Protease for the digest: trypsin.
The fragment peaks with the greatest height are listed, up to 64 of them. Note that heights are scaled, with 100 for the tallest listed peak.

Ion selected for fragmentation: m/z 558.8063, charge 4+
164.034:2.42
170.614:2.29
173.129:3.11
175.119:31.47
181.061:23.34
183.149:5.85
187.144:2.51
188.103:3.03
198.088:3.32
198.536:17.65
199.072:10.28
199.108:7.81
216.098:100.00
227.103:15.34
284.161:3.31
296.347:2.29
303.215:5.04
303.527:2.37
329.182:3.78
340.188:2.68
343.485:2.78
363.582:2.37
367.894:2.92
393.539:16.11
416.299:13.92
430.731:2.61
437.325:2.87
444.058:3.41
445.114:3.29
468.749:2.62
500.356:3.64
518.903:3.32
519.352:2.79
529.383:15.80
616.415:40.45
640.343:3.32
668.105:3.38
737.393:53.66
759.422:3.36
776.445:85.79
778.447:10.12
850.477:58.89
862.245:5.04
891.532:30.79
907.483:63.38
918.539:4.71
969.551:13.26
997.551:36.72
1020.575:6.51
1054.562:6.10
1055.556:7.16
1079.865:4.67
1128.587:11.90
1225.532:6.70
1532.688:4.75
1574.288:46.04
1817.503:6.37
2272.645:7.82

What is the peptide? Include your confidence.
1) SQIPSGRPIELFMC[+57.0215]SILKR (confidence 0.99)

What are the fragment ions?
y1 (175.119), y2 (303.215), y3 (416.299), y4 (529.383), y5 (616.415), y6 (776.445), y7 (907.483), y8 (1054.562), b2 (216.098), b3 (329.182), y6-NH3 (759.422), b2-H2O (198.088), b2-NH3 (199.072), a2 (188.103), int. PIE (340.188)

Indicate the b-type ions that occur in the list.
b2 and b3.

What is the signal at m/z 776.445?
m/z 776.445 is y6: the last 6 residues (CSILKR), charge 1+.

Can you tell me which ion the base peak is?
Assignment for m/z 216.098: b2, i.e. the first 2 residues (SQ), charge 1+.